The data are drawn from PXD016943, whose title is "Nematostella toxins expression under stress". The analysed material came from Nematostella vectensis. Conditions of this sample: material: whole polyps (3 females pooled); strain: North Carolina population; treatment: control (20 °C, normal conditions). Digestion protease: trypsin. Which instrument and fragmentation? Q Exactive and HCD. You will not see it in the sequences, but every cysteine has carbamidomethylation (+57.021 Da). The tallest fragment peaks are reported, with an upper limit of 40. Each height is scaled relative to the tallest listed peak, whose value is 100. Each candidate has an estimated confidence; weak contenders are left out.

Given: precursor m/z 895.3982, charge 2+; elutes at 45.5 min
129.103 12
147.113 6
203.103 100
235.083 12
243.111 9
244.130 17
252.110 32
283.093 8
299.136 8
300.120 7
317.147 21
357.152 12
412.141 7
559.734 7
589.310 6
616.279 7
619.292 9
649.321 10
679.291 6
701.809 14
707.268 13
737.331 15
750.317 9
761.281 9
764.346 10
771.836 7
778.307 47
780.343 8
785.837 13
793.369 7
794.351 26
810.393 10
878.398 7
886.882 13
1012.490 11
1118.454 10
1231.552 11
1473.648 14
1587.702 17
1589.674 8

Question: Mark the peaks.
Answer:
- y2 +PS, 203.103
- y3 +N, 317.147
- y10, 1012.490
- b2 +NH, 252.110
- b3 +C, 412.141
- b6 +GTH, 707.268
- b7 +A, 778.307
- b10 +PGW, 1118.454
- b10²⁺, 559.734
- b11 +L, 1231.552
- b11²⁺, 616.279
- b13²⁺ +NG, 701.809
- b14 +A, 1473.648
- b14²⁺, 737.331
- b15 +N, 1587.702
- b15²⁺, 794.351
- y3-H2O, 299.136
- y3-NH3, 300.120
- b2-NH3, 235.083
- b7-NH3, 761.281
- b15-NH3²⁺, 785.837
- a7, 750.317
- precursor-NH3²⁺, 886.882
- internal-NGA, 243.111
- internal-NGAN, 357.152

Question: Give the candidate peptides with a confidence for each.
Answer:
  NHCGTHAPGWLNGANPS | very high

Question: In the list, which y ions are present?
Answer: y2, y3 and y10.

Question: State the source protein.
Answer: UMOD/GP2/OIT3-like D8C domain-containing protein (NEMVEDRAFT_v1g242253, A7S1S9), residues 74 to 90.

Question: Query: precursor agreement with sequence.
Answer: With a calculated m/z of 895.3948, the error comes to +3.8 ppm.